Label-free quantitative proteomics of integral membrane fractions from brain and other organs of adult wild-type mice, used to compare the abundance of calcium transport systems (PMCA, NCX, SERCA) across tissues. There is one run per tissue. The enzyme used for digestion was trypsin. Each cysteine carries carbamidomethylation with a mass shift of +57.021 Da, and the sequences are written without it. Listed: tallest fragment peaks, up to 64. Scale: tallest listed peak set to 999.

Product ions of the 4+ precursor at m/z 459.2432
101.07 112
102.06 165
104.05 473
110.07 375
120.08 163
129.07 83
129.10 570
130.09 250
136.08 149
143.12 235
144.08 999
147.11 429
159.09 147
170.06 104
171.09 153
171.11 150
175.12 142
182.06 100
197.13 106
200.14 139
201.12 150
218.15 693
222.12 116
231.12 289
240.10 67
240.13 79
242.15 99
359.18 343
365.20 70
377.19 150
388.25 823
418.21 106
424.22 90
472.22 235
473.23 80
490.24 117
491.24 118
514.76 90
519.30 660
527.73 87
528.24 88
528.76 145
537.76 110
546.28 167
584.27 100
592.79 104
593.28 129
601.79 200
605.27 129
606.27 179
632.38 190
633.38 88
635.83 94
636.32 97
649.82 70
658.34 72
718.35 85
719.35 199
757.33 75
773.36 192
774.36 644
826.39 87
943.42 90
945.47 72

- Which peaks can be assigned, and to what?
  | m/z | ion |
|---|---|
| 101.07 | immonium Q |
| 102.06 | immonium E |
| 104.05 | immonium M |
| 110.07 | immonium H |
| 129.10 | y1-H2O |
| 130.09 | y1-NH3 |
| 143.12 | int GI-CO |
| 147.11 | y1 |
| 171.11 | int GI |
| 200.14 | y2-H2O |
| 201.12 | y2-NH3 |
| 218.15 | y2 |
| 222.12 | b2-H2O |
| 240.13 | b2 |
| 242.15 | int QL |
| 377.19 | b3 |
| 388.25 | y4 |
| 519.30 | y5 |
| 528.76 | b9-H2O++ |
| 537.76 | b9++ |
| 592.79 | b10-H2O++ |
| 593.28 | b10-NH3++ |
| 601.79 | b10++ |
| 632.38 | y6 |
| 649.82 | b11-NH3++ |
| 658.34 | b11++ |
| 945.47 | b8 |

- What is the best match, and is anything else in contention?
  [-17.0265]-QKHPDKDLEQLMGIAK
Estimated probability: 99%

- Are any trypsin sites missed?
  The peptide has 2, after K2 and K6.

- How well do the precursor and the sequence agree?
  Theory gives m/z 459.2436; the error is then -1.0 ppm.